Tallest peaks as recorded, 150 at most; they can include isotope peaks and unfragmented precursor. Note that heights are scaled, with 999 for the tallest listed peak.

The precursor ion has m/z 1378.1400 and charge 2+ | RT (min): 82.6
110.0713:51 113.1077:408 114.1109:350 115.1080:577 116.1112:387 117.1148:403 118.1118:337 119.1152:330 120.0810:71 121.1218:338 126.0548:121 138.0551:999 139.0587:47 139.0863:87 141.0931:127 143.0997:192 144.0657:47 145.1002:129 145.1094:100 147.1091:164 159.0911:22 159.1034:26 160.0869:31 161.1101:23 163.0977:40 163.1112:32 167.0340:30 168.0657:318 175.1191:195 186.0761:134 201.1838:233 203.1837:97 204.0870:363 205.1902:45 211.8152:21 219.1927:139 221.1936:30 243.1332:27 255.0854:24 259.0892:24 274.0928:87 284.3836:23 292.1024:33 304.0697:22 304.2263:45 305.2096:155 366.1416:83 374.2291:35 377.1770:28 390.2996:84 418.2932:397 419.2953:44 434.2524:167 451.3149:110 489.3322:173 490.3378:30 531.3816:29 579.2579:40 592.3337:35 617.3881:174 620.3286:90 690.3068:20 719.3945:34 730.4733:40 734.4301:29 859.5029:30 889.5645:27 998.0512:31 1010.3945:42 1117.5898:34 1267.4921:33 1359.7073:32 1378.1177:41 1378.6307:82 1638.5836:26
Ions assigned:
m/z 175.1191: y1
m/z 377.1770: y3
m/z 579.2579: y5
m/z 1010.3945: y9
m/z 1267.4921: y11
m/z 418.2932: b1
m/z 489.3322: b2
m/z 617.3881: b3
m/z 730.4733: b4
m/z 859.5029: b5
m/z 1117.5898: b7
m/z 1359.7073: b9
m/z 390.2996: a1
m/z 305.2096: intact tag
m/z 113.1077: reporter ion
m/z 114.1109: reporter ion
m/z 115.1080: reporter ion
m/z 116.1112: reporter ion
m/z 117.1148: reporter ion
m/z 118.1118: reporter ion
m/z 119.1152: reporter ion
m/z 121.1218: reporter ion
m/z 419.2953: b1+i
m/z 490.3378: b2+i
Matches:
  (+304.21)-IAQLEEELEEEQGNMEAMSDR | 99%
PTMs: an iTRAQ 8-plex tag on the N-terminus
Molecular formula: C105[13C]7H183N30[15N]O45S2
Mass error: +0.9 ppm
Bonds covered: 12 of 20
Protein match: Myosin-11 (MYH11, P35749)
Position in protein: 1738-1758
Organism: Homo sapiens
Precursor neutral mass: 2754.265 Da

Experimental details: The sample was prepared from Homo sapiens. Conditions of this sample: material: uterosacral ligament connective tissue. Digest: trypsin. Mass spectrometer used: Q Exactive.